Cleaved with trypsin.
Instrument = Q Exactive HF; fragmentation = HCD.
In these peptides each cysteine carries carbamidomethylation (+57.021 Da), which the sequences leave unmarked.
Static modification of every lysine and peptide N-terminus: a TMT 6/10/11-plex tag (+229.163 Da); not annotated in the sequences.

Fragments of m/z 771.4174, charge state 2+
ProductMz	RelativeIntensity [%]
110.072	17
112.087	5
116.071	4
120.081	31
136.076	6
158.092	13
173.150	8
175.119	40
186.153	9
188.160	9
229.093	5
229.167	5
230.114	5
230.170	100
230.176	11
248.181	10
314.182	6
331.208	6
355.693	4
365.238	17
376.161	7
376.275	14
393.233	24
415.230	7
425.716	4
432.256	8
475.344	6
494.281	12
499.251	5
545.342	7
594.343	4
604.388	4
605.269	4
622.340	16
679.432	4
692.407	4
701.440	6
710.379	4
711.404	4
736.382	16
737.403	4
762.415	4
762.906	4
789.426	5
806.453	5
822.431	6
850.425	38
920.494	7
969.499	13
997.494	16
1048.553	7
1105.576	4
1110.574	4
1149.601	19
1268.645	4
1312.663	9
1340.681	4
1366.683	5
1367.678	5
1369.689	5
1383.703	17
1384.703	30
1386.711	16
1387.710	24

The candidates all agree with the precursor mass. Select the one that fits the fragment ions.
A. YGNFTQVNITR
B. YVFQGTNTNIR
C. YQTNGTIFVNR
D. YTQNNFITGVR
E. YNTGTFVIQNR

Option: D; peptide: YTQNNFITGVR. Matched b and y ion counts: 3 for A, 3 for B, 7 for C, 17 for D and 3 for E.

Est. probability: 99%
Fragment ions:
  112.087 imm R-17
  120.081 imm F
  136.076 imm Y
  158.092 y1-17
  175.119 y1
  229.093 NN internal
  230.114 TQ internal
  230.170 cleaved tag
  314.182 y3-17
  331.208 y3
  365.238 a1
  376.161 NNF internal
  393.233 b1
  415.230 y4-17
  432.256 y4
  494.281 b2
  545.342 y5
  594.343 a3
  622.340 b3
  692.407 y6
  736.382 b4
  762.415 parent-18(2+)
  762.906 parent-17(2+)
  789.426 y7-17
  806.453 y7
  822.431 a5
  850.425 b5
  920.494 y8
  969.499 a6
  997.494 b6
  1048.553 y9
  1110.574 b7
  1149.601 y10
  1268.645 b9